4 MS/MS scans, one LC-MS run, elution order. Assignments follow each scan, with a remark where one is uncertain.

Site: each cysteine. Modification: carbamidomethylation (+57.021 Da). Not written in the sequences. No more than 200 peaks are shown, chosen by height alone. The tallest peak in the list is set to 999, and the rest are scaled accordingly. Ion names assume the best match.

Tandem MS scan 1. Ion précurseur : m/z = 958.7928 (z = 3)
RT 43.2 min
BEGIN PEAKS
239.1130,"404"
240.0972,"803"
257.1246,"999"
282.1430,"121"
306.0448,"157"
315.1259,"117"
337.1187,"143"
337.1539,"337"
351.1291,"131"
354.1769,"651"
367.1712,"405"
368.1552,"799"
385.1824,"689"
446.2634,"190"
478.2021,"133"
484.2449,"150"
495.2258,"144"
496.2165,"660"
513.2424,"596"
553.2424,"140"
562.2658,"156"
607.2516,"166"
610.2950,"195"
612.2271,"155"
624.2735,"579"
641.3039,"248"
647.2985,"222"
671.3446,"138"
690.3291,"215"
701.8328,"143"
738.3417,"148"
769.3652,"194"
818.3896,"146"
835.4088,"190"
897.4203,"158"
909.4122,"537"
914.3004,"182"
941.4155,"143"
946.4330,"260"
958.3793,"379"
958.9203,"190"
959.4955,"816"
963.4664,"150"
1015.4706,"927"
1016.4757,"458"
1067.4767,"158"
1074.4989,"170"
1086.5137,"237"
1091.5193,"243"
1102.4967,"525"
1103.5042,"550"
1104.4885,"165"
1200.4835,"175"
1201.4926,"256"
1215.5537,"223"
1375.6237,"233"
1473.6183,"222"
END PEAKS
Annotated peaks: none
What it could be: not identified
Measured neutral mass: 2873.357 Da

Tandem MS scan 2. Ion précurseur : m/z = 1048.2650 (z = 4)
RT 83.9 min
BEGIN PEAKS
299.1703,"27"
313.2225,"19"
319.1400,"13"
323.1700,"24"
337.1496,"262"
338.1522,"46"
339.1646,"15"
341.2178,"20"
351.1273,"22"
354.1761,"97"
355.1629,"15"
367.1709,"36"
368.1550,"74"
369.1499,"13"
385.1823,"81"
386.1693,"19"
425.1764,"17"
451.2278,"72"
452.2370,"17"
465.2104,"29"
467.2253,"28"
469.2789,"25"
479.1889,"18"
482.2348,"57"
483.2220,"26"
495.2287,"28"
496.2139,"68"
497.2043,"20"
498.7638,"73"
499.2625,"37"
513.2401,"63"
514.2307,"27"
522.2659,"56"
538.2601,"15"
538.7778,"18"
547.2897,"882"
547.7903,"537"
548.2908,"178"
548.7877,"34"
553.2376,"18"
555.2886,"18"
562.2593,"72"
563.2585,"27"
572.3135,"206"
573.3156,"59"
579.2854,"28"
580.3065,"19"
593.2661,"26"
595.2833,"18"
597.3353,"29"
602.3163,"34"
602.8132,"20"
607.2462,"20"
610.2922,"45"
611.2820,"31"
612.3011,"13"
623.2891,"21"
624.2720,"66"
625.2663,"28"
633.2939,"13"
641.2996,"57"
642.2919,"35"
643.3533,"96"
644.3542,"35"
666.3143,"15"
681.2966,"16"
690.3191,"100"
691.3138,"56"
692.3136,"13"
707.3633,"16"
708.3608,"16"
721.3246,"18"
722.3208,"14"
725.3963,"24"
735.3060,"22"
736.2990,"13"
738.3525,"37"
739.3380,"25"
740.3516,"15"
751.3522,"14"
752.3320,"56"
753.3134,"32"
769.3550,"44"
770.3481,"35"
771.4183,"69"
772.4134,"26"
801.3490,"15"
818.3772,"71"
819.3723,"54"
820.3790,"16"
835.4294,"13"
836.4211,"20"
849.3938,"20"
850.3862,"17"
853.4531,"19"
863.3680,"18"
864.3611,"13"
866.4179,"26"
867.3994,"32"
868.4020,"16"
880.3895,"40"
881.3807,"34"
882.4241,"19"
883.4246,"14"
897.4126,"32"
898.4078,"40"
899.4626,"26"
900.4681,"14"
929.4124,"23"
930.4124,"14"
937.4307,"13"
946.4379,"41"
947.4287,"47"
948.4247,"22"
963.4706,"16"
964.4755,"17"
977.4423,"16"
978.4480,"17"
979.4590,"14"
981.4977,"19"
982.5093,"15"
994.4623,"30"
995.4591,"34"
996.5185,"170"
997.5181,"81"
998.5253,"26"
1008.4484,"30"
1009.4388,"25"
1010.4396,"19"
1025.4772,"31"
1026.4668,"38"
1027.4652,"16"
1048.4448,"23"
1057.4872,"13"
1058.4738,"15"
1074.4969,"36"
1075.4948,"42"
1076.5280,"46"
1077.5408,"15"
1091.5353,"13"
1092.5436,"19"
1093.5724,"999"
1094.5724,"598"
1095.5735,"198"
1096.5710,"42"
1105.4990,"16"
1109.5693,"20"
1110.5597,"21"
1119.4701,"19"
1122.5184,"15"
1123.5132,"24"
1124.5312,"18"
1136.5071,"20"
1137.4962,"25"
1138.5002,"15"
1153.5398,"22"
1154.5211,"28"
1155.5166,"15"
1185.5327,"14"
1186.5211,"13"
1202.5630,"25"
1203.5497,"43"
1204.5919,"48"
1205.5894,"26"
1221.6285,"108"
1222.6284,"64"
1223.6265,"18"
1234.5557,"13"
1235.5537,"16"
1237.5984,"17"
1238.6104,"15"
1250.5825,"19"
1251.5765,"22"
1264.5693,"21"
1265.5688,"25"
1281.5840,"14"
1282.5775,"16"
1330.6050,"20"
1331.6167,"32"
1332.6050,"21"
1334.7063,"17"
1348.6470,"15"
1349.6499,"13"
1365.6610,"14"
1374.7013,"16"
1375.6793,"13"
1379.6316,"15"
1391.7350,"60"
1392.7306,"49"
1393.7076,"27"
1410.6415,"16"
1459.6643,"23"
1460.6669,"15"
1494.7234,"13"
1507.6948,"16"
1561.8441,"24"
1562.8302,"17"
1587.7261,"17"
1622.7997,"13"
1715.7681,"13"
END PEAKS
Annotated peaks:
y10: 1093.5724
y10 2+: 547.2897
y10 iso1: 1094.5724
y10 2+ iso1: 547.7903
b3-NH3: 337.1496
y5: 572.3135
y10 iso2: 1095.5735
y10 2+ iso2: 548.2908
y9: 996.5185
y11: 1221.6285
b6-NH3: 690.3191
b3: 354.1761
y6: 643.3533
int. QQQ: 385.1823
y9 iso1: 997.5181
y9 2+: 498.7638
b5-NH3: 562.2593
b4: 451.2278
b7-NH3: 818.3772
y11 iso1: 1222.6284
int. QQQQ: 513.2401
y13: 1391.7350
y5 iso1: 573.3156
int. QPQQ: 482.2348
int. PPQQA: 522.2659
y13 iso1: 1392.7306
b3-NH3 iso1: 338.1522
int. PQQQQ: 610.2922
b9-NH3 iso1: 1075.4948
y10 iso3: 1096.5710
b8-NH3: 946.4379
int. PQQQQQ: 738.3525
y9 2+ iso1: 499.2625
b9-NH3: 1074.4969
y6 iso1: 644.3542
y10 2+ iso3: 548.7877
y11-H2O 2+: 602.3163
b11-NH3 iso1: 1331.6167
b5: 579.2854
int. QGL: 299.1703
b5-NH3 iso1: 563.2585
y8: 899.4626
y9 iso2: 998.5253
int. PQP: 323.1700
y15: 1561.8441
b11-NH3: 1330.6050
y11-H2O 2+ iso1: 602.8132
int. GLGL: 341.2178
y11 iso2: 1223.6265
y10-NH3 2+: 538.7778
y5-NH3: 555.2886
b8 iso1: 964.4755
y12: 1334.7063
b8: 963.4706
y13-NH3: 1374.7013
y8 iso1: 900.4681
What it could be:
- QPQPQQQQQQQQQQQQQQQQQGLGLQPPQQAPTQAR as its M+1 isotope: probable, 90%
Calculated mass: 4188.0557 Da; Matched intensity: 65%; Bonds covered: 13 of 35; Measured neutral mass: 4189.031 Da (M+1 peak)

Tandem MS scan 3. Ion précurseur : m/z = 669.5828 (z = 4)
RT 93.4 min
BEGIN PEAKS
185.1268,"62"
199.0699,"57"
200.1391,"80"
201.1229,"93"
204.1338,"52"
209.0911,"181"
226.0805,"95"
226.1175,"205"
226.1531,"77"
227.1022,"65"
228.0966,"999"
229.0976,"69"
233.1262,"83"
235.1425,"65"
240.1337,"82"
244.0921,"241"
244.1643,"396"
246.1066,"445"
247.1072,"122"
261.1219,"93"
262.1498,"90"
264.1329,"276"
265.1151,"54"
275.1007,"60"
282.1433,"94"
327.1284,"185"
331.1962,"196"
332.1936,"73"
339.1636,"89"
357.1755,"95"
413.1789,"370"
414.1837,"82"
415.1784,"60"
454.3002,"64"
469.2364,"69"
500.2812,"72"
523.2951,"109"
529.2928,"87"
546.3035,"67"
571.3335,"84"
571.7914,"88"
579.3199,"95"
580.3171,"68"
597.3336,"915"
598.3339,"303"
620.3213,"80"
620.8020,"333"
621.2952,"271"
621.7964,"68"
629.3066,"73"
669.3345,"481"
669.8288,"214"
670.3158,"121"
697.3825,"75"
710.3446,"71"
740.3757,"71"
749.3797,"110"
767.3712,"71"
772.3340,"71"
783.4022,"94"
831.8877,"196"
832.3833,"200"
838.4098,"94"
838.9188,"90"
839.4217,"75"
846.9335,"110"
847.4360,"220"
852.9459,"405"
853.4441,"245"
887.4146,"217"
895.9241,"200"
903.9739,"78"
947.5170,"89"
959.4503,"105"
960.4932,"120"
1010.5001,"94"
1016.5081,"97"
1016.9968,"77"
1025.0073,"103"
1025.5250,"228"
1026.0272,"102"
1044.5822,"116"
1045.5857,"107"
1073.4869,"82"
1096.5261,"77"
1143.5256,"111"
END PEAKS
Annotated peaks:
b3-H2O: 228.0966
y6: 597.3336
b3: 246.1066
y6 iso1: 598.3339
y15-H3PO4 2+ iso1: 847.4360
y15-NH3 2+: 887.4146
int. PAG: 226.1175
y14 2+ iso1: 832.3833
y15 2+: 895.9241
y14 2+: 831.8877
b3 iso1: 247.1072
y17-H3PO4 2+: 960.4932
y15-H3PO4 2+: 846.9335
y18-H3PO4 2+: 1025.0073
int. IEN: 357.1755
int. IEN-H2O: 339.1636
b6: 529.2928
y3: 332.1936
y5: 500.2812
y13 2+: 767.3712
b3-H2O iso1: 229.0976
What it could be:
- SSAIGIENIQEVQEKRES[+79.9663]PPAGQK: probable, 90%
Calculated mass: 2674.2963 Da; Error: +2.1 ppm; Matched intensity: 37%; Bonds covered: 8 of 23; Measured neutral mass: 2674.302 Da

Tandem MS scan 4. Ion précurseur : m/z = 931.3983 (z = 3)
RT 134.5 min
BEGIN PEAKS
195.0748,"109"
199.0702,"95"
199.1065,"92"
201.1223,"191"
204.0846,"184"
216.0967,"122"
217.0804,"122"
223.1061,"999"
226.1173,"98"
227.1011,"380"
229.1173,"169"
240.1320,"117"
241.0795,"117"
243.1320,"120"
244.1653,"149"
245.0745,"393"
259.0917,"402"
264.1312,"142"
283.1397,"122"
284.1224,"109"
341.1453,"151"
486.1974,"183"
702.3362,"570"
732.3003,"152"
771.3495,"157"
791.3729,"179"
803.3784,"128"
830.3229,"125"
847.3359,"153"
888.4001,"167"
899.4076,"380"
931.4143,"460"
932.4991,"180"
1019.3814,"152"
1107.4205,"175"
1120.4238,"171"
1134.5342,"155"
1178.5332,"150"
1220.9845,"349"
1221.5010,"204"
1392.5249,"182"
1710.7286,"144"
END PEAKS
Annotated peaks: none
What it could be: no peptide assigned
Measured neutral mass: 2791.173 Da

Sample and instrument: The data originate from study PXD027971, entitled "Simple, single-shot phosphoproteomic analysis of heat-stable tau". Organisms in this study: Macaca mulatta and Rattus norvegicus. Sample details: material: dorsolateral prefrontal cortex; time: 19.5 years of age; age group: aged, low tau phosphorylation; extract: heat-stable fraction, TiO2 phosphopeptide enrichment. The sample was digested using trypsin. Instrument = Q Exactive.